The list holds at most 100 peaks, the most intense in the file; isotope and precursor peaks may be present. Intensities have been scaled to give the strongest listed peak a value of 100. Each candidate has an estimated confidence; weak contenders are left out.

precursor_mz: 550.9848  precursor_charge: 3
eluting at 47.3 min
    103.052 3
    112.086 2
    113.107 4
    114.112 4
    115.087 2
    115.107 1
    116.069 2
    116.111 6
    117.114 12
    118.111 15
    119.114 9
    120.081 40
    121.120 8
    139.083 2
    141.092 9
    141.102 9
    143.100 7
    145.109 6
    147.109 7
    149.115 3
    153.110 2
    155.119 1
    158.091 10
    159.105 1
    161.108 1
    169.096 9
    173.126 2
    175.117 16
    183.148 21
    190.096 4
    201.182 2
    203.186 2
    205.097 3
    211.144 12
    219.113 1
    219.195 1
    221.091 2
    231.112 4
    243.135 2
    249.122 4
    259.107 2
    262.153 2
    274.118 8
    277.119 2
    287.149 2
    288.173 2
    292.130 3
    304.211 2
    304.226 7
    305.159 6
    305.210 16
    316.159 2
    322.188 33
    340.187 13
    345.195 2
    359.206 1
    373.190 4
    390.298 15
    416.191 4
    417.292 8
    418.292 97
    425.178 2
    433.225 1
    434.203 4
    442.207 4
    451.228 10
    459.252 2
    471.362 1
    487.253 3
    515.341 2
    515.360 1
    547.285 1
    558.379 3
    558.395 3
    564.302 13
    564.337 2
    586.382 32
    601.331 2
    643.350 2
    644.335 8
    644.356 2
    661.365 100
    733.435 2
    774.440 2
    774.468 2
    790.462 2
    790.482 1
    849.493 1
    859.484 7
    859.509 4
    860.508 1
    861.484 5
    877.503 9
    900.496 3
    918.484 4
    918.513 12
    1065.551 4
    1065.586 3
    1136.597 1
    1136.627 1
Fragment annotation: 175.117 [y1], 322.188 [y2], 451.228 [y3], 564.302 [y4], 661.365 [y5], 774.440 [y6], 861.484 [y7], 918.513 [y8], 1065.586 [y9], 1136.597 [y10], 418.292 [b1], 515.341 [b2], 586.382 [b3], 790.482 [b5], 877.503 [b6], 158.091 [y1-NH3], 305.159 [y2-NH3], 433.225 [y3-H2O], 434.203 [y3-NH3], 547.285 [y4-NH3], 643.350 [y5-H2O], 644.335 [y5-NH3], 900.496 [y8-H2O], 859.509 [b6-H2O], 390.298 [a1], 558.395 [a3], 141.102 [internal-PA-CO], 169.096 [internal-PA], 183.148 [internal-IP-CO], 205.097 [internal-FG], 211.144 [internal-IP], 219.113 [internal-AF], 249.122 [internal-EF-CO], 259.107 [internal-EF-H2O], 274.118 [internal-FGS-H2O], 277.119 [internal-EF], 292.130 [internal-FGS], 340.187 [internal-PIE], 487.253 [internal-PIEF], 112.086 [immonium R-NH3], 305.210 [intact tag], 113.107 [reporter ion], 114.112 [reporter ion], 115.107 [reporter ion], 116.111 [reporter ion], 117.114 [reporter ion], 118.111 [reporter ion], 119.114 [reporter ion], 121.120 [reporter ion], 860.508 [b6-H2O M+1]
Call: (itraq8)-IPAFGSIPIEFR 99%
Mods: an iTRAQ 8-plex tag on the N-terminus | Elemental formula: C72[13C]7H123N18[15N]O19 | Precursor error: -7.4 ppm | Share of listed intensity explained: 75% | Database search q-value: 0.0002 | Species: Mus musculus | Measured neutral mass: 1649.933 Da | Residues whose order the peaks leave open: none

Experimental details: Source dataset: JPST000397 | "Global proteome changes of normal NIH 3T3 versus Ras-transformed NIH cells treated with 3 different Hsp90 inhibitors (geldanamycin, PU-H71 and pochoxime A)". The biological source of the sample is Mus musculus. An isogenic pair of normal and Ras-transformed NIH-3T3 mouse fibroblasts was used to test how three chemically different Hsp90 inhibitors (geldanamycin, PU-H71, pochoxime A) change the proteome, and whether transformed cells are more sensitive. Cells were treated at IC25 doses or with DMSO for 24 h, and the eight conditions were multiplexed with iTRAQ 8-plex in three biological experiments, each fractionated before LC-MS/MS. Recorded for this sample: material: cultured fibroblast cells; time: 24 h treatment; medium: DMEM with 10% fetal bovine serum; mixed in run: normal NIH-3T3 and Ras-transformed NIH-3T3 cells treated with vehicle (DMSO), geldanamycin, PU-H71 or pochoxime A. Digestion was done with trypsin. Run on TripleTOF 5600.